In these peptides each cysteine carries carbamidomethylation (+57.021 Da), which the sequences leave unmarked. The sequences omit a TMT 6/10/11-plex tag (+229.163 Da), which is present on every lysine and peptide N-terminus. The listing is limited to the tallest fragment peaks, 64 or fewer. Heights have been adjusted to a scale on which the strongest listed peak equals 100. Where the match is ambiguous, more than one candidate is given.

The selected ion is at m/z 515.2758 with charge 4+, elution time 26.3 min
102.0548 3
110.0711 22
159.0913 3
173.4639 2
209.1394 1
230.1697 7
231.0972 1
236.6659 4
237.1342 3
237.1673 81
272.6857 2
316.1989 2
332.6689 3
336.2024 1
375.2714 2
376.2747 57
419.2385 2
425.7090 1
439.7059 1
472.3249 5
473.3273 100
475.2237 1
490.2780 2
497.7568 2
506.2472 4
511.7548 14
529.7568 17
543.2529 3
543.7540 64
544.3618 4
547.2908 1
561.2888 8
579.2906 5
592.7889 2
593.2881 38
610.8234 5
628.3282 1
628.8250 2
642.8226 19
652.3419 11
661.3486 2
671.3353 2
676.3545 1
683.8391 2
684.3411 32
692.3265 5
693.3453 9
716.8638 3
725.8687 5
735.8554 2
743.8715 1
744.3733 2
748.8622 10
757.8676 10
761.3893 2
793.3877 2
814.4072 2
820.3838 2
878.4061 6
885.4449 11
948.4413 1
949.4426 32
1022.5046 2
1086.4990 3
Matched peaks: 102.0548 -> imm E, 110.0711 -> imm H, 159.0913 -> imm W, 209.1394 -> int(HV-CO), 230.1697 -> tag ion, 231.0972 -> int(TE), 237.1342 -> int(HV), 237.1673 -> y2^2+, 272.6857 -> y3^2+, 336.2024 -> int(HVV), 376.2747 -> y1, 473.3273 -> y2, 506.2472 -> b2, 543.7540 -> b6^2+, 544.3618 -> y3, 593.2881 -> b7^2+, 628.3282 -> b3-CH4SO, 642.8226 -> b8^2+, 684.3411 -> b9-H2O^2+, 692.3265 -> b3, 693.3453 -> b9^2+, 748.8622 -> b10-H2O^2+, 757.8676 -> b10^2+, 793.3877 -> b11^2+, 814.4072 -> b4-CH4SO, 878.4061 -> b4, 885.4449 -> b5-CH4SO, 949.4426 -> b5, 1022.5046 -> b6-CH4SO, 1086.4990 -> b6
Plausible peptides: {"M[+15.9949]EWWAHVVTEAPK": 0.99}
Molecular formula: C90[13C]8H146N20[15N]2O24S | Monoisotopic mass: 2057.0810 Da | Precursor mass error: -3.4 ppm | Backbone bonds with an ion: 11 of 12 | Protein: Nuclear movement protein nudC (CTHT_0060780, G0SF47) | Organism: Chaetomium thermophilum | Observed mass: 2057.074 Da | Residues whose order the peaks leave open: M1-E2

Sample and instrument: Sample species: Thermochaetoides thermophila. Recorded for this sample: strain: CGMCC 3.17990; material: mycelium; medium: CCM medium; time: 3 days growth; temperature: 30, 50 and 55 °C mixed in one TMT set; fraction: 8. Digested with trypsin. These are HCD spectra acquired on Q Exactive Plus.